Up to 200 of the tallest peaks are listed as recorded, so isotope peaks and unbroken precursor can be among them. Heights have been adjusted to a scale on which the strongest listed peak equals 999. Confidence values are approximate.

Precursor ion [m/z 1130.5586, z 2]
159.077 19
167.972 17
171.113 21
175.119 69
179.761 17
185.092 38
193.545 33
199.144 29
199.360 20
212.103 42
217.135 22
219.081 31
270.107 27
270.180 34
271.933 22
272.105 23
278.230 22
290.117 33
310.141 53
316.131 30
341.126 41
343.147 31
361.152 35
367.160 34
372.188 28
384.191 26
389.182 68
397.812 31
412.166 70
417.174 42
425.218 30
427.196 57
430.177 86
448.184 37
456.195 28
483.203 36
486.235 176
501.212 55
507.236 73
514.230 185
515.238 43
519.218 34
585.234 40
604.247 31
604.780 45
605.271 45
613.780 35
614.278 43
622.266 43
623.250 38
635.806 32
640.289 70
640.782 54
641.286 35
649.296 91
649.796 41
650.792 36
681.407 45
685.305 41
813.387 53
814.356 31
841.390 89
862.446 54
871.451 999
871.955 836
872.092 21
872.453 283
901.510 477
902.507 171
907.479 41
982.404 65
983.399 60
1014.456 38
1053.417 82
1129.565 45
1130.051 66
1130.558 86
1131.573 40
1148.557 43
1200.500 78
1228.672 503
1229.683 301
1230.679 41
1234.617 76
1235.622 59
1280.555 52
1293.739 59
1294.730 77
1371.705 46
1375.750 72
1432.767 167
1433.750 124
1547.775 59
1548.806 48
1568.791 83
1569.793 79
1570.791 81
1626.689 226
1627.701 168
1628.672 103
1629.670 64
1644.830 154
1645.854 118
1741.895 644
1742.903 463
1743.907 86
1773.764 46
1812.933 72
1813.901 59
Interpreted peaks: b2 = 159.08, y1 = 175.12, int PS = 185.09, b3-H2O = 212.10, int SM = 219.08, int PDG = 270.11, int ASM-H2O = 272.11, int ASM = 290.12, int PPD = 310.14, int ASMA = 361.15, int PPDG = 367.16, int PDGF = 417.17, b5-H2O = 430.18, b5 = 448.18, b6-H2O = 501.21, int PPDGF = 514.23, int PPDGF iso1 = 515.24, b6 = 519.22, y17-H2O^2 = 862.45, y17^2 = 871.45, y17^2 iso1 = 871.96, y17^2 iso2 = 872.45, y9 = 901.51, y9 iso1 = 902.51, p^2 = 1130.56, y12 = 1228.67, y12 iso1 = 1229.68, y12 iso2 = 1230.68, y13 = 1375.75, y14 = 1432.77, y15 = 1547.78, y16 = 1644.83, y17 = 1741.90, y17 iso1 = 1742.90, y17 iso2 = 1743.91, y18 = 1812.93
Candidate sequences:
1) ASASMAPPDGFPMVPSASSALIR [0.90]
PTMs: none
Formula: C98H158N26O31S2
Intensity explained: 61%
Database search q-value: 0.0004

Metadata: Enzyme used for proteolysis: trypsin. Fragmentation mode: HCD.